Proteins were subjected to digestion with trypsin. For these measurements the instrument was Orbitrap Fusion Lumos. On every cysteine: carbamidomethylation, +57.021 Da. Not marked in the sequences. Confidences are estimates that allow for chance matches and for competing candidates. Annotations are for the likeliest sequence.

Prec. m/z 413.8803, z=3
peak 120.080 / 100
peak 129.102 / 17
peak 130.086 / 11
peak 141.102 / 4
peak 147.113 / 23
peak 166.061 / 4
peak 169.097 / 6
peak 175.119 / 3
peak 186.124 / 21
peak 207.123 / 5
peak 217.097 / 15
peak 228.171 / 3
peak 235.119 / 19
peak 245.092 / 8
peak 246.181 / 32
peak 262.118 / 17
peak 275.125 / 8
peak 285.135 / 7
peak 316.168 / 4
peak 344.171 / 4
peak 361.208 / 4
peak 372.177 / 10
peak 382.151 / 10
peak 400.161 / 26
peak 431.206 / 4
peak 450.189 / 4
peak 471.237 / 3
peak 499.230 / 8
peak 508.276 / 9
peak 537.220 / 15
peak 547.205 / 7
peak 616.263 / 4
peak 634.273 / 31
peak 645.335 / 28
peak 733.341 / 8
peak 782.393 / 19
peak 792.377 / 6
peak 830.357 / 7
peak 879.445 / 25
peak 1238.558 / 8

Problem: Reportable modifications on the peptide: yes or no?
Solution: No modifications to list.

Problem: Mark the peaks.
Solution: 120.080 [Imm-F], 129.102 [y1-18], 130.086 [y1-17], 147.113 [y1], 207.123 [int(PH-28)], 228.171 [y2-18], 235.119 [int(PH)], 245.092 [b2-17], 246.181 [y2], 262.118 [b2], 275.125 [int(HH)], 285.135 [int(HF)], 361.208 [y3], 372.177 [int(PHH)], 400.161 [int(HFD)], 499.230 [int(HFDV)], 508.276 [y4], 537.220 [int(HHFD)], 634.273 [int(PHHFD)], 645.335 [y5], 733.341 [int(PHHFDV)], 782.393 [y6], 879.445 [y7]

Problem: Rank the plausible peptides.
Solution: FNVPHHFDVK 0.99

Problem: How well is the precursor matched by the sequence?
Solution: The calculated value is m/z 413.8805, and the resulting error is -0.5 ppm.

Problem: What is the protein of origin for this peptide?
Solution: DM10 domain-containing protein (g.18644, A0A1B6FPJ2, Cuerna arida), residues 20 to 29.

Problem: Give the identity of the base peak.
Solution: m/z 120.080 is assigned as Imm-F, that is, the immonium ion of phenylalanine.

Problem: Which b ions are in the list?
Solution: b2.